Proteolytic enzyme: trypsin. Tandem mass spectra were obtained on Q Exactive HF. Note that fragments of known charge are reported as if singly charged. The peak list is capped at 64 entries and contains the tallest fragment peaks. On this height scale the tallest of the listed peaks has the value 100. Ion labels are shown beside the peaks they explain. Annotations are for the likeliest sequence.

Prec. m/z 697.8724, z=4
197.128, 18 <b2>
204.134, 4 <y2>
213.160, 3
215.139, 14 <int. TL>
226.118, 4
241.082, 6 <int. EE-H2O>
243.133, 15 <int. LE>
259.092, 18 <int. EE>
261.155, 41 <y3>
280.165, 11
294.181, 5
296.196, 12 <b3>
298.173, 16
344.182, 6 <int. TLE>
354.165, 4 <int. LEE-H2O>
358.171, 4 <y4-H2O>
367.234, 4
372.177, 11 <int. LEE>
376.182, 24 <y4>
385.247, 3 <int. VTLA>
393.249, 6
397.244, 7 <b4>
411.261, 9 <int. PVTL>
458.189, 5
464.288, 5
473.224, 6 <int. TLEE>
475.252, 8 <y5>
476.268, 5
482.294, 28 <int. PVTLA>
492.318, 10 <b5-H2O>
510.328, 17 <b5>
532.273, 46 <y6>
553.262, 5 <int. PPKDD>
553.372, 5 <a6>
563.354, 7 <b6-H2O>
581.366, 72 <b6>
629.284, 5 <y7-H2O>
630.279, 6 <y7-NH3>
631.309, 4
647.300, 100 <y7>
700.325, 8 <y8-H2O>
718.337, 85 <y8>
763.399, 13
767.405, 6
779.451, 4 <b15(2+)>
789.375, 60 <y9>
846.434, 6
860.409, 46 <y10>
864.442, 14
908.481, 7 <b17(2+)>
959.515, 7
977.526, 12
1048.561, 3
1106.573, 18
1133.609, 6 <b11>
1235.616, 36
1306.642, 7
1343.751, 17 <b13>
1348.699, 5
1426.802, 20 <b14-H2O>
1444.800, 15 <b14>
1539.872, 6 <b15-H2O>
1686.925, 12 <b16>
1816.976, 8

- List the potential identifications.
  * VPVTLAPPKDDPITLEELAAAN[Deamidated]GVDGGK (very strong)

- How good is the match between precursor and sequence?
  The m/z should be 697.8708 in theory, so the error is +2.3 ppm.

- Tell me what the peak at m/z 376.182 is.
  m/z 376.182 is y4: the last 4 residues (DGGK), charge 1+.